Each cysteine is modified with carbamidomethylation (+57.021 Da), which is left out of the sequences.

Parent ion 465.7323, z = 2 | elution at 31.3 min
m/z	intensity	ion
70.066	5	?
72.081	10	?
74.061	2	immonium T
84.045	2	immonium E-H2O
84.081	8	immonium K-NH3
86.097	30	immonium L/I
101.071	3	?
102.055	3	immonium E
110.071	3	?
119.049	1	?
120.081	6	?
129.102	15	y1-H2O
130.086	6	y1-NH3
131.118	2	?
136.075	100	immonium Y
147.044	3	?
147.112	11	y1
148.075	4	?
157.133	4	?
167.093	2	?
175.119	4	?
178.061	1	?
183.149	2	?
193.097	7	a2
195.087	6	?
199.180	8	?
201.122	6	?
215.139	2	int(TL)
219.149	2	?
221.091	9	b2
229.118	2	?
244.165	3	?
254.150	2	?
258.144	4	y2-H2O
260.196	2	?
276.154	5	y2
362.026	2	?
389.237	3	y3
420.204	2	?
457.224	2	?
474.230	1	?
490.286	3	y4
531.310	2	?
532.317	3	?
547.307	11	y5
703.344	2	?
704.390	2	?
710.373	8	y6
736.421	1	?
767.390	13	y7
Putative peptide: YGYGTLEK - high, 99%
Mods: none; Calculated mass: 929.4494 Da; Share of listed intensity explained: 71%; Cleavages seen: 7 of 7; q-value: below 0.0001; Protein's organism: Nasonia vitripennis; Measured neutral mass: 929.450 Da; Order taken from the database: none

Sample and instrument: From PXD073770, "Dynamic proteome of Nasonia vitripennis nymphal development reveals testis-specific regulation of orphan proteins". The sample analysed here came from Nasonia vitripennis. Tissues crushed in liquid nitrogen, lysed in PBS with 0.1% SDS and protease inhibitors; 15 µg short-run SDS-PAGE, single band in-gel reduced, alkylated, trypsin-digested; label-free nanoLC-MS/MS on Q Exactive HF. For digestion, trypsin was used. Analysis was carried out on Q Exactive HF.